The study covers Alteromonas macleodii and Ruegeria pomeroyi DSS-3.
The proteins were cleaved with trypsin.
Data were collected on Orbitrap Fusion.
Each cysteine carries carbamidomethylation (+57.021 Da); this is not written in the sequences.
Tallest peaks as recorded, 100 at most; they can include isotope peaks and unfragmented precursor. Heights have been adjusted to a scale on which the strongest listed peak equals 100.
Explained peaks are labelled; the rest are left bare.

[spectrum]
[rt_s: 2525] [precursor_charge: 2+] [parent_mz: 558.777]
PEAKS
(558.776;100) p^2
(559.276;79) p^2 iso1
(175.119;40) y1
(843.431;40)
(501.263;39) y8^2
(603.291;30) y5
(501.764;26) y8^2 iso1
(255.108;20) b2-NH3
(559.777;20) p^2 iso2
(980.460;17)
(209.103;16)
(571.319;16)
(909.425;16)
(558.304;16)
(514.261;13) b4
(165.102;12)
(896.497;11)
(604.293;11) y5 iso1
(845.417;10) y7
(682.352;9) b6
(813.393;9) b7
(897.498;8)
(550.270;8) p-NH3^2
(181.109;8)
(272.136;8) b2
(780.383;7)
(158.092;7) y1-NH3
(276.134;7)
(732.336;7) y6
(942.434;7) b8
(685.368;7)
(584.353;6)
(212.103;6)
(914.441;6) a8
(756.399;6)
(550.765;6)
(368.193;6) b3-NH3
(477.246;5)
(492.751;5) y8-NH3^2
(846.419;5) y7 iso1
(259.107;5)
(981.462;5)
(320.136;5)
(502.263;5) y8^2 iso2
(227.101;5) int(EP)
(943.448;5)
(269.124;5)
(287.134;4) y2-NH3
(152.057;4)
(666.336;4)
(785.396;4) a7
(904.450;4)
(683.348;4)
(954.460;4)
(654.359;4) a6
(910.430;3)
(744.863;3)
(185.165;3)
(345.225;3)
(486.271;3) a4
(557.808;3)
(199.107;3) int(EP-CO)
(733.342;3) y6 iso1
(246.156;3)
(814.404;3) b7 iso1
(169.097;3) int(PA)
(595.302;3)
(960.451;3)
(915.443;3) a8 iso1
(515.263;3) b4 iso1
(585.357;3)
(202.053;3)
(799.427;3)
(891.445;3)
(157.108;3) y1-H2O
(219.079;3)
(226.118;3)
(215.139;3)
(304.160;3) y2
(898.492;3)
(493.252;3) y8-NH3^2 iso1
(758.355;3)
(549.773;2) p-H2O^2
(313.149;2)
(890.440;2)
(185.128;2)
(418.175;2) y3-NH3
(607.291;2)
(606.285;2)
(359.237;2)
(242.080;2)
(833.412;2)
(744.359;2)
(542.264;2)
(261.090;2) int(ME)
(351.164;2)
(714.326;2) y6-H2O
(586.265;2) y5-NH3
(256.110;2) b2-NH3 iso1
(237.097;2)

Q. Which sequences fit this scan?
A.
- DRLEPAMER 99%
Probably mixed in: HAENAFMAAR, 2+, precursor 559.26. Ions: 209.103 = b2, 246.156 = y2, 595.302 = y5, 666.336 = y6, 780.383 = y7, 909.425 = y8, 980.460 = y9